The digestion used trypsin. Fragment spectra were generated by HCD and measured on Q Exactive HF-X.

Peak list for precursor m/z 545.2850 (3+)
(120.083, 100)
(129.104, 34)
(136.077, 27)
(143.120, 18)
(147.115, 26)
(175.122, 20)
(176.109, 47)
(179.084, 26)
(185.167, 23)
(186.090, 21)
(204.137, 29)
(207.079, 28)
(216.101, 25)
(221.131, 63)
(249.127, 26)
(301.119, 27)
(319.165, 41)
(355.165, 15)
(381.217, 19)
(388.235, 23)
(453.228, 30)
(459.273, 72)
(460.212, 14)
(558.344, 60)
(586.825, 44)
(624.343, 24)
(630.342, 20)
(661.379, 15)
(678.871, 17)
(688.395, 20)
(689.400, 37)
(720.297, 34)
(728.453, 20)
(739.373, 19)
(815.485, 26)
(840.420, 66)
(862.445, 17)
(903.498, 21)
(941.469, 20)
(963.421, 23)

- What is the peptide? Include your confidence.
  KM(+15.99)ADEEVSGLVAVNR
Conf.: confident, 99%

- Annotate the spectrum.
  y1 +R: 175.122
y3 +VN: 388.235
y4 +A: 459.273
y5 +V: 558.344
y7 +GL: 728.453
y8 +S: 815.485
y11++ +EEV: 586.825
b6: 720.297
b9 +VSG: 963.421
Further peaks fit a co-eluting peptide: FTTDSGVFSK (2+, m/z 544.77): y1 147.115, b2 249.127, y3 381.217, y6 624.343, y7 739.373, y8 840.420, y9 941.469